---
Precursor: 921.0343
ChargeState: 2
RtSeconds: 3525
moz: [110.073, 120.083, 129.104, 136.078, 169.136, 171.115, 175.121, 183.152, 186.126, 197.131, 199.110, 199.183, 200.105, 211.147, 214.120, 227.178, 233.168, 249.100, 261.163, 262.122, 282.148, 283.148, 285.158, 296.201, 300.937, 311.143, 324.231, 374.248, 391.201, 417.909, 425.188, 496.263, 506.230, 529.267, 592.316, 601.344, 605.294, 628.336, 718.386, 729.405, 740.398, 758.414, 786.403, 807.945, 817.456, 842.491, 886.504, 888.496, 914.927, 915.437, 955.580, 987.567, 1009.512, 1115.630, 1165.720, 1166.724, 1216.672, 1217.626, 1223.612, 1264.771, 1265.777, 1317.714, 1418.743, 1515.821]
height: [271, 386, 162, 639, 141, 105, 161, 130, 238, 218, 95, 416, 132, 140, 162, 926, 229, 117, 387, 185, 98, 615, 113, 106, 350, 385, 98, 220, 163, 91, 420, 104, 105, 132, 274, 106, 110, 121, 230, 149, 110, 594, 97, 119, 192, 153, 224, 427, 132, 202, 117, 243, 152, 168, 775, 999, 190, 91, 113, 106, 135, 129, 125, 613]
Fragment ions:
175.121  y1
391.201  y3
506.230  y4
605.294  y5
718.386  y6
817.456  y7
888.496  y8
987.567  y9
1115.630  y10
1216.672  y11
1317.714  y12
1418.743  y13
1515.821  y14
758.414  y14^2+
807.945  y15^2+
227.178  b2
199.183  a2
529.267  internal-PTTTQ
628.336  internal-PTTTQV
Peptide: LLVPTTTQVAVLVDTDR (confident, 99%)
Monoisotopic mass: 1840.0306 Da
Share of listed intensity explained: 33%
Taxon: Leuconostoc gelidum
Measured neutral mass: 1840.054 Da

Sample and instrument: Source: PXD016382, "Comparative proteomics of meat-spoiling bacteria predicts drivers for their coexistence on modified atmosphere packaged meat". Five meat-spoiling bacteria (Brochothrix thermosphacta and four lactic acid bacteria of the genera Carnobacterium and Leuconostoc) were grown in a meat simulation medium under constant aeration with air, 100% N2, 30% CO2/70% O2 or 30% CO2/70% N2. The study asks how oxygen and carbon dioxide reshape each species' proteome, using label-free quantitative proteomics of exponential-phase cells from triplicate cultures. The digestion used trypsin. Spectra from Q Exactive HF-X, fragmentation method HCD.